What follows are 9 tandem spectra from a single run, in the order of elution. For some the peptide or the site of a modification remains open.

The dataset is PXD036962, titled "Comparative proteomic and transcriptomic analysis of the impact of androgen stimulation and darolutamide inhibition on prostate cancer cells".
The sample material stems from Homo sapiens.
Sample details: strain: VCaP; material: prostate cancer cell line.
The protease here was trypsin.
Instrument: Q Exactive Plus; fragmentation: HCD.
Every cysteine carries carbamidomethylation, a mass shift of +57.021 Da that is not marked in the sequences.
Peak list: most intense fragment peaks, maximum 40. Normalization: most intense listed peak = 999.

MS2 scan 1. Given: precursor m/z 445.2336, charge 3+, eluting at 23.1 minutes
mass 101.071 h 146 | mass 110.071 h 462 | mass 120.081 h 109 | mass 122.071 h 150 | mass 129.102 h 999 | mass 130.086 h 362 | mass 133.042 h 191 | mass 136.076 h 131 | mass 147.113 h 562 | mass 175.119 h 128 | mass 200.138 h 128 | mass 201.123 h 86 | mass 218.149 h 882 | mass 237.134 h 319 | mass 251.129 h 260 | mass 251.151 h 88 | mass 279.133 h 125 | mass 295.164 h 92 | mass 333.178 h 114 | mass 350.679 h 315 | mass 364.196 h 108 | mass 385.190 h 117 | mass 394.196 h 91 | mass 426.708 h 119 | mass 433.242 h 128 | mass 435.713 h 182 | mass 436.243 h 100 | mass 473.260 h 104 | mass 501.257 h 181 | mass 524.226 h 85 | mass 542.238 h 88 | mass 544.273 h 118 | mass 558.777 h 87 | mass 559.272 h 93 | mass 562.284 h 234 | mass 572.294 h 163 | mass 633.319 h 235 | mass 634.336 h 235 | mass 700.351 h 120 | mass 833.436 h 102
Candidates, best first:
* ELAEQ(deam)KSVETAK: 0.40
Annotation: y1-18 = 129.102, y1-17 = 130.086, y1 = 147.113, y2-18 = 200.138, y2-17 = 201.123, y2 = 218.149, b6^2+ = 350.679, b7-18^2+ = 385.190, b7^2+ = 394.196, b10^2+ = 558.777, y6 = 634.336, b6 = 700.351

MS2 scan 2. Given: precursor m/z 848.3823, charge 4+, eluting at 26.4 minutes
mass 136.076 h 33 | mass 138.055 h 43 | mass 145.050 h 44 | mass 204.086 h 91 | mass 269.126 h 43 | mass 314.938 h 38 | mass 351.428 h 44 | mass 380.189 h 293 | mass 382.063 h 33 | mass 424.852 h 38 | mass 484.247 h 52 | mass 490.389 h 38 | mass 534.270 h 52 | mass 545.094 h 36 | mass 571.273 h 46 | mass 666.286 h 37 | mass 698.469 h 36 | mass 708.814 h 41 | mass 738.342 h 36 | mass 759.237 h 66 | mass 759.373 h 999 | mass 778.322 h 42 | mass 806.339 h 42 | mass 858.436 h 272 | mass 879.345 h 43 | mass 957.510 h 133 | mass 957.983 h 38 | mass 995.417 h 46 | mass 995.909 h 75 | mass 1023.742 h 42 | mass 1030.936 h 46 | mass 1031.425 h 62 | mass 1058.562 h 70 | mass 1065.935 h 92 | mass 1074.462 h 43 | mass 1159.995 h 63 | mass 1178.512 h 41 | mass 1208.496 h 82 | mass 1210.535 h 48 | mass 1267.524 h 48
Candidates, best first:
* SSSQRS(ph)PSPGPNHTSNSSNASNATVVPQNSSAR: 0.25
* SSSQRSPS(ph)PGPNHTSNSSNASNATVVPQNSSAR: 0.10
* S(ph)SSQRSPSPGPNHTSNSSNASNATVVPQNSSAR: 0.10
* SSSQRSPSPGPNHTS(ph)NSSNASNATVVPQNSSAR: 0.10
Positional isomers that this scan does not fully resolve.
Annotation for the first candidate: internal-GPN = 269.126, y7^2+ = 380.189, y5 = 534.270, y7 = 759.373, b23^3+ = 778.322, y8 = 858.436, b8-18 = 879.345, y9 = 957.510, b19^2+ = 995.417, b20^2+ = 1030.936, y10 = 1058.562, b21-17^2+ = 1065.935, b21^2+ = 1074.462, b24-18^2+ = 1208.496

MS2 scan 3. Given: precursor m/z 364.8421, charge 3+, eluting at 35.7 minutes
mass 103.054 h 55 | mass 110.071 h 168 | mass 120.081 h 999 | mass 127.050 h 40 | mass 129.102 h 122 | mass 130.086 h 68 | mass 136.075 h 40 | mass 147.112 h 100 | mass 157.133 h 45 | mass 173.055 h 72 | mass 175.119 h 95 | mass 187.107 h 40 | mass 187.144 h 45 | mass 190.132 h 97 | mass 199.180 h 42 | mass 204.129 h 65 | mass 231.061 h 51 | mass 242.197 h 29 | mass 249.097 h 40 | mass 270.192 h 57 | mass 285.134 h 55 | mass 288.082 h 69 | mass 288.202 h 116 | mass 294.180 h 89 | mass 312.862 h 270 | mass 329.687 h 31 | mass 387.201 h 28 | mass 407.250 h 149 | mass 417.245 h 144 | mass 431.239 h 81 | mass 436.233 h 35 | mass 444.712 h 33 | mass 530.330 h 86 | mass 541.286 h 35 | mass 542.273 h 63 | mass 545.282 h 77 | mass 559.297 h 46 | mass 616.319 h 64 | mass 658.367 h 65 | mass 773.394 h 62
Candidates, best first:
* FGN(deam)DVQHFK: 0.98
Chemical formula: C50H69N13O15; Theoretical neutral mass: 1091.5036 Da; Error: +0.8 ppm; From protein: Growth factor receptor-bound protein 2 (GRB2, P62993)
Annotation: H immonium = 110.071, F immonium = 120.081, y1-18 = 129.102, y1-17 = 130.086, y1 = 147.112, internal-GN(deam) = 173.055, internal-N(deam)D = 231.061, internal-HF = 285.134, internal-GN(deam)D = 288.082, y2 = 294.180, y5^2+ = 329.687, y6^2+ = 387.201, y3 = 431.239, y7^2+ = 444.712, y4-18 = 541.286, y4-17 = 542.273, y4 = 559.297, y5 = 658.367, y6 = 773.394

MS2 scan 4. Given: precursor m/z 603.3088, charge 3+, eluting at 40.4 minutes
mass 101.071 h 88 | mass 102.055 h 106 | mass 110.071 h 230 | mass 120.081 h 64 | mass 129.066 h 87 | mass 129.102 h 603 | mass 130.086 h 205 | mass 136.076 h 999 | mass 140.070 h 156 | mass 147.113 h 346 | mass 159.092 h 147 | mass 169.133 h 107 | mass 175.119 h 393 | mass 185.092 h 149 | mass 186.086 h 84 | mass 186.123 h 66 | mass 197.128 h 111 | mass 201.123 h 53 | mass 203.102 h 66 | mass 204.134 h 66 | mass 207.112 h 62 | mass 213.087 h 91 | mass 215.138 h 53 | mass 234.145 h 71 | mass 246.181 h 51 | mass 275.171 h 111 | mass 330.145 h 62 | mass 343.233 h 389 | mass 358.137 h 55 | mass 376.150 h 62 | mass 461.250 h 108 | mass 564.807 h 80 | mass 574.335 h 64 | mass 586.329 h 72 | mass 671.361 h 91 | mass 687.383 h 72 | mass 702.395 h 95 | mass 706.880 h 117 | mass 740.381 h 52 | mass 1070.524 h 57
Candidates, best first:
* ETYANVHEKDYIPVK with an M+2 precursor: 0.90
Chemical formula: C82H124N20O26; Theoretical neutral mass: 1804.8996 Da; From protein: Tudor domain-containing protein 1 (TDRD1, Q9BXT4)
Annotation: a1 = 102.055, H immonium = 110.071, y1-18 = 129.102, y1-17 = 130.086, Y immonium = 136.076, y1 = 147.113, internal-PV-28 = 169.133, internal-AN = 186.086, internal-PV = 197.128, a2 = 203.102, b2-18 = 213.087, y2 = 246.181, y3 = 343.233, b3-18 = 376.150, y9^2+ = 564.807, y11^2+ = 671.361, y12^2+ = 706.880

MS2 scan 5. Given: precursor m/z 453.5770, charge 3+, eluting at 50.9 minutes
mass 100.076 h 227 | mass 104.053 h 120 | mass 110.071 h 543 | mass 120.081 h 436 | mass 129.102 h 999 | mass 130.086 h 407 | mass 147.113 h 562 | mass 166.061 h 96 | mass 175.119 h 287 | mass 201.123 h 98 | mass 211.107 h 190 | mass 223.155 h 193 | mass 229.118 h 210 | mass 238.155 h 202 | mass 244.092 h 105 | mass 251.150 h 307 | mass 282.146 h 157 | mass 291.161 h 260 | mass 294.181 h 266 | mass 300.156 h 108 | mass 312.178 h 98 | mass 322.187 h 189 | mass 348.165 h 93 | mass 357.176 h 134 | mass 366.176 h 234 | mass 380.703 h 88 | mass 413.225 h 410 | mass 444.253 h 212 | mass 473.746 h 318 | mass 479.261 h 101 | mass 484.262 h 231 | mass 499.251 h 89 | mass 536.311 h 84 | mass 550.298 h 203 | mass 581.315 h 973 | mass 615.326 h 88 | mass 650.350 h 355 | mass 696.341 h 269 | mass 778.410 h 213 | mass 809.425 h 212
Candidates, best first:
* (fo)-VTAIHIDPATHR: 0.85
Chemical formula: C59H95N19O18; Theoretical neutral mass: 1357.7102 Da; Error: -0.8 ppm; From protein: Fatty acid synthase (FASN, P49327)
Annotation: a1 = 100.076, H immonium = 110.071, y1 = 175.119, a2 = 201.123, b2-18 = 211.107, internal-IH-28 = 223.155, b2 = 229.118, internal-IH = 251.150, b3-18 = 282.146, y5^2+ = 291.161, b3 = 300.156, y2 = 312.178, internal-AIH = 322.187, internal-HID = 366.176, b7-18^2+ = 380.703, y3 = 413.225, internal-IHID = 479.261, y4 = 484.262, b5 = 550.298, y5 = 581.315, y6 = 696.341, b7 = 778.410, y7 = 809.425

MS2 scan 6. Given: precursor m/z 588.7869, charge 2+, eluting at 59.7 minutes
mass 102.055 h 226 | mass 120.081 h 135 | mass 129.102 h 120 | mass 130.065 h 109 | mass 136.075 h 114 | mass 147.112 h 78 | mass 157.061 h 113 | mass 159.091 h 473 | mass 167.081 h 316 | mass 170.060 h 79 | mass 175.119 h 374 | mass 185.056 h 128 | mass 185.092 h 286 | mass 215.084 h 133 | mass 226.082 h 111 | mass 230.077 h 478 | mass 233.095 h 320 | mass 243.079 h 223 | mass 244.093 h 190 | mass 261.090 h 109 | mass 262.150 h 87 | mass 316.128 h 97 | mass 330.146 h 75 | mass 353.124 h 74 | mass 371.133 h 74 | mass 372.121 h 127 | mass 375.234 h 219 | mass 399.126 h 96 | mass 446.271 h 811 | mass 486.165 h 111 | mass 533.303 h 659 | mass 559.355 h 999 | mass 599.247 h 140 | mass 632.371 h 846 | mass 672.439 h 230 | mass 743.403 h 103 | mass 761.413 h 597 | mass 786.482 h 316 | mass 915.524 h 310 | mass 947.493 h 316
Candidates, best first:
* NN(deam)WEVSALSR: 0.55
* N(deam)NWEVSALSR: 0.45
Positional isomers that this scan does not fully resolve.
From protein: DNA-dependent protein kinase catalytic subunit (PRKDC, P78527)
Annotation for the first candidate: E immonium = 102.055, W immonium = 159.091, y1 = 175.119, b2 = 230.077, y2 = 262.150, internal-WE = 316.128, y3 = 375.234, b3-17 = 399.126, y4 = 446.271, y5 = 533.303, y6 = 632.371, y7-18 = 743.403, y7 = 761.413, y8 = 947.493

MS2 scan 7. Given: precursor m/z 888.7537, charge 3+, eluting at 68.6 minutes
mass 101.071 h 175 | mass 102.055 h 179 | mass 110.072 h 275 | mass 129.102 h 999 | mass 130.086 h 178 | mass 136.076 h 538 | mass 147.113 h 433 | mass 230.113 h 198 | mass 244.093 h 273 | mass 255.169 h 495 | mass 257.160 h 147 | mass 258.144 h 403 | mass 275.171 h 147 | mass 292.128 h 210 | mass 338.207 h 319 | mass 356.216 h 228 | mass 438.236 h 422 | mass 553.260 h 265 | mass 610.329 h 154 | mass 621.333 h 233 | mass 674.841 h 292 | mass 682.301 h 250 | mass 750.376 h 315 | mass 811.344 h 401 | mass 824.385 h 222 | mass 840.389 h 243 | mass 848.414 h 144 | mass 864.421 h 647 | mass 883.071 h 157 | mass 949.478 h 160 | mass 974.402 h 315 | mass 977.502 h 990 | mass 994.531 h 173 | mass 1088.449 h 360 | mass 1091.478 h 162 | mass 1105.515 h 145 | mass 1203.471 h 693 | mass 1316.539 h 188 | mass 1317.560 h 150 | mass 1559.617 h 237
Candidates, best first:
* (fo)-LLTQHENIKNEIDNYEEDYQK: 0.90
Chemical formula: C115H174N30O43; Theoretical neutral mass: 2663.2351 Da; Error: +1.6 ppm; From protein: Spectrin beta chain, non-erythrocytic 1 (SPTBN1, Q01082)
Annotation: Q immonium = 101.071, E immonium = 102.055, H immonium = 110.072, y1-18 = 129.102, y1-17 = 130.086, Y immonium = 136.076, y1 = 147.113, internal-TQ = 230.113, internal-EN = 244.093, b2 = 255.169, y2-18 = 257.160, y2-17 = 258.144, y2 = 275.171, internal-YQ = 292.128, b3-18 = 338.207, b3 = 356.216, y3 = 438.236, y4 = 553.260, b10^2+ = 610.329, b5 = 621.333, b11^2+ = 674.841, y5 = 682.301, b6 = 750.376, y6 = 811.344, b7 = 864.421, precursor-17^3+ = 883.071, y7 = 974.402, b8 = 977.502, y8 = 1088.449, y9 = 1203.471, y10 = 1316.539

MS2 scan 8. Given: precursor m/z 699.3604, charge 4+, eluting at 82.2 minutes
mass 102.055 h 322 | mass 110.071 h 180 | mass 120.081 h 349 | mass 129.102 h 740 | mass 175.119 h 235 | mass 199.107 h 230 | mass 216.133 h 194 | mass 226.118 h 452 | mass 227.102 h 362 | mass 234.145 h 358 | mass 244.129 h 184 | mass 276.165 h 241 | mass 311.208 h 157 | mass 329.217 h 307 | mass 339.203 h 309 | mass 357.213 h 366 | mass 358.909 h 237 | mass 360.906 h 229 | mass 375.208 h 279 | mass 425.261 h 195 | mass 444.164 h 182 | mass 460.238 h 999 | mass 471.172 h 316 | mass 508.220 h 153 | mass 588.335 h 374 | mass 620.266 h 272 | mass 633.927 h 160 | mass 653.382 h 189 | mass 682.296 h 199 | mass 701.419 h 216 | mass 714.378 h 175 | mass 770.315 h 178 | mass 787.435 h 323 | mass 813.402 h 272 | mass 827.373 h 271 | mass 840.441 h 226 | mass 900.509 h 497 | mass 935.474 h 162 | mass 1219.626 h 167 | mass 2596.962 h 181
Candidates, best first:
* (fo)-KSLPEEDVAEIQHAEEFLIKPESK: 0.30
* K(fo)SLPEEDVAEIQHAEEFLIKPESK: 0.10
Positional isomers that this scan does not fully resolve.
Annotation for the first candidate: E immonium = 102.055, H immonium = 110.071, F immonium = 120.081, a1 = 129.102, a2 = 216.133, b2-18 = 226.118, b2-17 = 227.102, y2 = 234.145, b2 = 244.129, a3 = 329.217, b3-18 = 339.203, b3 = 357.213, y4 = 460.238, internal-PEED = 471.172, y5 = 588.335, y6 = 701.419, y12^2+ = 714.378, y21^3+ = 813.402, b7 = 827.373

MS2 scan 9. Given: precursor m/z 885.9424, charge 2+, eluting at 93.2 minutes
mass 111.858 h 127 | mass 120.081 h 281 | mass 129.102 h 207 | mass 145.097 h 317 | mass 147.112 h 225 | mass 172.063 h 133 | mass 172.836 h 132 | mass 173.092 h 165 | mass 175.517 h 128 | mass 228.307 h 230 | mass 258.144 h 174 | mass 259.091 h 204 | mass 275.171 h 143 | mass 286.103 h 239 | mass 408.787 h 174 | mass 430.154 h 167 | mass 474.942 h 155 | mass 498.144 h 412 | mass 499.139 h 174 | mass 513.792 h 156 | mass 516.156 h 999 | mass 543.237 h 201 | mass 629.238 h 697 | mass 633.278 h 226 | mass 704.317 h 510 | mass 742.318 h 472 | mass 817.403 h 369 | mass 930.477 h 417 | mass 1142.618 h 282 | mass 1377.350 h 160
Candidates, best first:
* (fo)-EQDDLLVLLADQDQK: 0.90
Chemical formula: C75H123N19O30; Theoretical neutral mass: 1769.8683 Da; Error: +1.1 ppm; From protein: General vesicular transport factor p115 (USO1, O60763)
Annotation: y1-18 = 129.102, y1 = 147.112, y2-17 = 258.144, y2 = 275.171, b2 = 286.103, internal-ADQD = 430.154, b4-18 = 498.144, b4 = 516.156, b5 = 629.238, y5 = 633.278, y6 = 704.317, b6 = 742.318, y7 = 817.403, y8 = 930.477